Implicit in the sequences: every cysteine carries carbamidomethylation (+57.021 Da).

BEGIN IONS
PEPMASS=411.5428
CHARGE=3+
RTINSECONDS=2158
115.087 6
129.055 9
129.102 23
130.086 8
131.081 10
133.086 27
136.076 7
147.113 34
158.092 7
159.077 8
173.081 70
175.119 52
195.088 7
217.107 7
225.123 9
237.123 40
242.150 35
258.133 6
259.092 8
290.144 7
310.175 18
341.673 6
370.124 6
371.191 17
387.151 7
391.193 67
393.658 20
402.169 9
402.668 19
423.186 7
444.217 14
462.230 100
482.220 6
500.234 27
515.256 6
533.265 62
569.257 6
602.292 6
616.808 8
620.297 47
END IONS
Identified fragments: 175.119 is y1 +R, 290.144 is y2 +D, 391.193 is y3 +T, 462.230 is y4 +A, 533.265 is y5 +A, 620.297 is y6 +S, 242.150 is b2 +LQ, 371.191 is b3 +E, 500.234 is b4 +E, 158.092 is y1-NH3, 444.217 is y4-H2O, 515.256 is y5-H2O, 258.133 is y5-H2O²⁺, 602.292 is y6-H2O, 225.123 is b2-NH3, 482.220 is b4-H2O, 616.808 is parent²⁺, 131.081 is internal SA-CO, 159.077 is internal SA, 259.092 is internal EE, 387.151 is internal QEE
Match: LQEELSAATDR (prob. 99%)
PTMs: none
Elemental formula: C50H85N15O21
Theoretical neutral mass: 1231.6044 Da
Error: +1.7 ppm
Intensity explained: 61%
Bonds covered: 9 of 10
Species: Homo sapiens
Precursor neutral mass: 1231.607 Da

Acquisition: Source organism: Homo sapiens. Protein digestion was performed with trypsin. Precursors were fragmented using HCD.